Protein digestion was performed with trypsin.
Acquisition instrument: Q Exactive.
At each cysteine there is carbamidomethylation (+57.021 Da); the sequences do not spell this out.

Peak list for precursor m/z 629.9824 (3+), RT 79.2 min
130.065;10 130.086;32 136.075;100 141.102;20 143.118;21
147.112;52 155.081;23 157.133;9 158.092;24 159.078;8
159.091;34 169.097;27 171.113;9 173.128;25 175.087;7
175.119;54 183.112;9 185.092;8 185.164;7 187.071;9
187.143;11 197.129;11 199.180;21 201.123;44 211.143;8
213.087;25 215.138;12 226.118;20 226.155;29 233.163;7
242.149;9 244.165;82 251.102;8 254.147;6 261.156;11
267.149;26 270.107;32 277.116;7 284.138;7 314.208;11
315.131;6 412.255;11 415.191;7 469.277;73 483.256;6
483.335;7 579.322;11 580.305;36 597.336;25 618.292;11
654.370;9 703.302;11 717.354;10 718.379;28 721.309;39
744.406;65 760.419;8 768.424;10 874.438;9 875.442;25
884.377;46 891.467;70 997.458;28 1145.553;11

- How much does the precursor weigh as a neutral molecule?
  Neutral mass: 1886.925 Da; formula: (m/z − 1.00728) × 3.

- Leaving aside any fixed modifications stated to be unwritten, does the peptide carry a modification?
  No modifications to list.

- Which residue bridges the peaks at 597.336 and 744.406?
  Observed difference: 147.070. Matching residue: phenylalanine (F). Residue mass: 147.068.

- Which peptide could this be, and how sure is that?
    KFEGGSDYLFFQGPAPK [99%]

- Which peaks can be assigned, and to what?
  - y1-NH3, 130.086
- imm(Y), 136.075
- PA-CO internal, 141.102
- y1, 147.112
- GP internal, 155.081
- EG-CO internal, 159.078
- PA internal, 169.097
- EG internal, 187.071
- GPA internal, 226.118
- y2-H2O, 226.155
- y2, 244.165
- FE internal, 277.116
- y4, 412.255
- y5, 469.277
- y6-NH3, 580.305
- y6, 597.336
- b7-H2O, 703.302
- b7, 721.309
- y7, 744.406
- y8-NH3, 874.438
- b8, 884.377
- y8, 891.467
- b9, 997.458

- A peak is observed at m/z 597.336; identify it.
  The signal at m/z 597.336 corresponds to y6, namely the last 6 residues (QGPAPK), charge 1+.

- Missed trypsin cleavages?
  1 skipped, after K1.

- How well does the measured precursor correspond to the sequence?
  The theoretical value, m/z 629.9807, yields a relative error of +2.7 ppm.